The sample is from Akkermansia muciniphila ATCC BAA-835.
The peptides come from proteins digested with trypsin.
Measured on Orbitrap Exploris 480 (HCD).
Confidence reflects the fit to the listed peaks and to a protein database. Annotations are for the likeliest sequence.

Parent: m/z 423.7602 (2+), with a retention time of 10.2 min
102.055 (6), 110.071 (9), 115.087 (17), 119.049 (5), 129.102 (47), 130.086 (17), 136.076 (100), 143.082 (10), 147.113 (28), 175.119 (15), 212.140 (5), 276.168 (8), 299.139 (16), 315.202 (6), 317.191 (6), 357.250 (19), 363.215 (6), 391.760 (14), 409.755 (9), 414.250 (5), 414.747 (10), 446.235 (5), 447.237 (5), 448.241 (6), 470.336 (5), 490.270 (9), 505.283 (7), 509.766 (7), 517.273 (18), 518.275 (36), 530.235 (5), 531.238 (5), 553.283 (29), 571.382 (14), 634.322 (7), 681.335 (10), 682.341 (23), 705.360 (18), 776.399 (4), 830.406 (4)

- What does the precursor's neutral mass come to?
  The expression (m/z − 1.00728) × 2 evaluates to 845.506 Da.

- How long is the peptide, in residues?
  It has 7 residues.

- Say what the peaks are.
  147.113 [y1 +K], 357.250 [y3 +PL], 470.336 [y4 +L], 571.382 [y5 +T], 490.270 [b4], 129.102 [y1-H2O], 130.086 [y1-NH3], 212.140 [b2-CH4SO], 391.760 [precursor-CH4SO++]

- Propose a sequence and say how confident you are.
  M(+15.99)KTLPLK (confident, 99%)

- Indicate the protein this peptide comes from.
  Glycosyl hydrolase (Amuc_1120, B2UR61), residues 779 to 785.

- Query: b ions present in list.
  b4.

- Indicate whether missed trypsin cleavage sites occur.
  Cleavage was missed after K2, for a total of 1.

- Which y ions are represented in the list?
  y1, y3, y4 and y5.